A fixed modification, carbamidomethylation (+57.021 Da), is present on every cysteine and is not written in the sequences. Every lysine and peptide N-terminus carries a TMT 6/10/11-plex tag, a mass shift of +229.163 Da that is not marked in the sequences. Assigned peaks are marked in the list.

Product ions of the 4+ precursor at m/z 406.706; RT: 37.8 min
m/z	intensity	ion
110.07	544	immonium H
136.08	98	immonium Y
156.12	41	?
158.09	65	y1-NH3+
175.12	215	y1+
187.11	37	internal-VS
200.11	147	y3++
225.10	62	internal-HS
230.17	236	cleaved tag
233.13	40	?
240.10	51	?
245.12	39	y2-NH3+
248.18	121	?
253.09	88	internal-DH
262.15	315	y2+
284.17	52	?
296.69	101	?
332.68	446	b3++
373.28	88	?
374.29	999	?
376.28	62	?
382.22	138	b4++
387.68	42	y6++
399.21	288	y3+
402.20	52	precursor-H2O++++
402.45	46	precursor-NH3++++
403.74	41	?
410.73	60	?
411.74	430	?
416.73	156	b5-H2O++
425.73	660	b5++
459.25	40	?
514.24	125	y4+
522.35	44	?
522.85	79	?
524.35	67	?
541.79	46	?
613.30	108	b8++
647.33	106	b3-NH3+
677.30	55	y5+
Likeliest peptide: YRDVSPYDHSR (near certain, 99%)
Molecular formula: C68[13C]4H107N20[15N]O22 | Calculated mass: 1622.8004 Da | Share of listed intensity explained: 63% | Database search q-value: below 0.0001 | Taxon: Mus musculus | Stretches of unproven order: Y1-D3

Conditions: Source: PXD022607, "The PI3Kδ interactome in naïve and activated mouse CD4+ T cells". Species: Mus musculus. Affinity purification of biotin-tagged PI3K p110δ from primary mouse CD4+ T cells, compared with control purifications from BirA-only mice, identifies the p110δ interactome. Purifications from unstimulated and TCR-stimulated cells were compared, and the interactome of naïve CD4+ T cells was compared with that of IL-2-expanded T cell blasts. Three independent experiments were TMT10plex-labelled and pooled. The sample: material: CD4+ T cell blasts; extract: streptavidin affinity purification; mixed: p110δ-AviTag vs control pull-down, unstimulated vs TCR-stimulated. Peptides were generated by digestion with trypsin. These are HCD spectra acquired on Q Exactive Plus.